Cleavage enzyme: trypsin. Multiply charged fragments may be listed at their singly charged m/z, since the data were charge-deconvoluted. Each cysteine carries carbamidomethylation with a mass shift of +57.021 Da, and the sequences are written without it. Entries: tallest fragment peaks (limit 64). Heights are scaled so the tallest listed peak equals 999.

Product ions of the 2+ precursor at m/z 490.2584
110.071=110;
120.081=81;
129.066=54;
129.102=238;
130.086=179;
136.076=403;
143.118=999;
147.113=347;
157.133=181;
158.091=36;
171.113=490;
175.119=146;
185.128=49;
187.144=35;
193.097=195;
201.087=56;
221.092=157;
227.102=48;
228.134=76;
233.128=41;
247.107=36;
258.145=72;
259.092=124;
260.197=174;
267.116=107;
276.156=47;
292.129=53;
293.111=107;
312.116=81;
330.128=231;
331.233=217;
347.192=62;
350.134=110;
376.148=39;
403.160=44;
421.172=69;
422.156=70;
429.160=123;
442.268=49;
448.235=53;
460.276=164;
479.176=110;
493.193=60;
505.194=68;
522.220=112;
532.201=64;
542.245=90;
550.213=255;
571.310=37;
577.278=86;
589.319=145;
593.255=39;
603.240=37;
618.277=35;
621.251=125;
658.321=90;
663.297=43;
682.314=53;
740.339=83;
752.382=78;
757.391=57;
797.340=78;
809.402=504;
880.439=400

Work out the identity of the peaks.
mz,ion
147.11,y1
260.20,y2
331.23,y3
460.28,y4
589.32,y5
752.38,y6
809.40,y7
880.44,y8
171.11,b2
228.13,b3
129.10,y1-18
130.09,y1-17
442.27,y4-18
571.31,y5-18
143.12,a2
129.07,internal-AG
157.13,internal-AI-28
185.13,internal-AI
193.10,internal-GY-28
201.09,internal-EA
221.09,internal-GY
259.09,internal-EE
292.13,internal-AGY
293.11,internal-YE
312.12,internal-EEA-18
330.13,internal-EEA
350.13,internal-GYE
421.17,internal-AGYE
422.16,internal-YEE
479.18,internal-GYEE
493.19,internal-YEEA
136.08,Imm-Y

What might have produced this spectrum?
VAGYEEAIK
Estimated confidence: near certain